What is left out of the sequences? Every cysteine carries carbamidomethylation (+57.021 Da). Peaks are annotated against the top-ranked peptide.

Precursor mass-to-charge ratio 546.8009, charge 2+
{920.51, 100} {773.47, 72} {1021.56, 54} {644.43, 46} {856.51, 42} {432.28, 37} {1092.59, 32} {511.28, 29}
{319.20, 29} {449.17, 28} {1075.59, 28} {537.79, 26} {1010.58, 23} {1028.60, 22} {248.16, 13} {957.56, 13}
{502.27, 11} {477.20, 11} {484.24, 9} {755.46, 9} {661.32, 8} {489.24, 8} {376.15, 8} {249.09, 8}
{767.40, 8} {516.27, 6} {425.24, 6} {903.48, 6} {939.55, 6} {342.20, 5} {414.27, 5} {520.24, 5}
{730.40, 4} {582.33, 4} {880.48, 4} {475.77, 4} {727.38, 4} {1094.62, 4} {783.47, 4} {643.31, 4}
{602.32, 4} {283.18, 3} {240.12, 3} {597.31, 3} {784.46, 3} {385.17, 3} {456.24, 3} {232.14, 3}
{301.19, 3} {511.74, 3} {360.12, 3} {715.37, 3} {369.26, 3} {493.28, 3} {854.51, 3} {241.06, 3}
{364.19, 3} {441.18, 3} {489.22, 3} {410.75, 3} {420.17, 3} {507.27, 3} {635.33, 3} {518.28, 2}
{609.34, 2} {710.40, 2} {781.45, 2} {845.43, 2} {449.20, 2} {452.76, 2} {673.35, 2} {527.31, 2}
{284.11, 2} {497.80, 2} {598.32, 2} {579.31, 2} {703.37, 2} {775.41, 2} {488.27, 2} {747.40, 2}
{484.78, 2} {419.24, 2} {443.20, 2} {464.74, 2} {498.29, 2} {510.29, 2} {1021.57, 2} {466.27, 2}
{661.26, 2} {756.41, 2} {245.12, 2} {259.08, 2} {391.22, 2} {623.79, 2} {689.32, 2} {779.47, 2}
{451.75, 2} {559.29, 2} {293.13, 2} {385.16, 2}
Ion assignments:
248.16: y2
319.20: y3
432.28: y4
644.43: y6
773.47: y7
920.51: y8
1021.56: y9
511.28: y9^2
449.17: b4
661.32: b6
301.19: y3-H2O
414.27: y4-H2O
755.46: y7-H2O
856.51: y8-CH4SO
903.48: y8-NH3
451.75: y8-H2O^2
957.56: y9-CH4SO
502.27: y9-H2O^2
385.17: b4-CH4SO
484.24: b5-CH4SO
643.31: b6-H2O
537.79: precursor-H2O^2
1092.59: precursor
249.09: internal-TM(ox)
342.20: internal-EVI
376.15: internal-M(ox)EV
477.20: internal-TM(ox)EV
489.24: internal-M(ox)EVI
Top hit: ATM(ox)EVILATK, confident, 99%
Mods: oxidation on M3; Elemental formula: C47H85N11O16S; Mass error: -2.2 ppm; Matched intensity: 70%; Bonds covered: 7 of 9; Taxon: Akkermansia muciniphila; Measured neutral mass: 1091.587 Da

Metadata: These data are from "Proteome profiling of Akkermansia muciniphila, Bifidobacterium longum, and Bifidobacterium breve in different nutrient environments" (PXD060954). The origin of the sample is Akkermansia muciniphila ATCC BAA-835. Protein cleavage by trypsin. MS instrument: timsTOF Pro.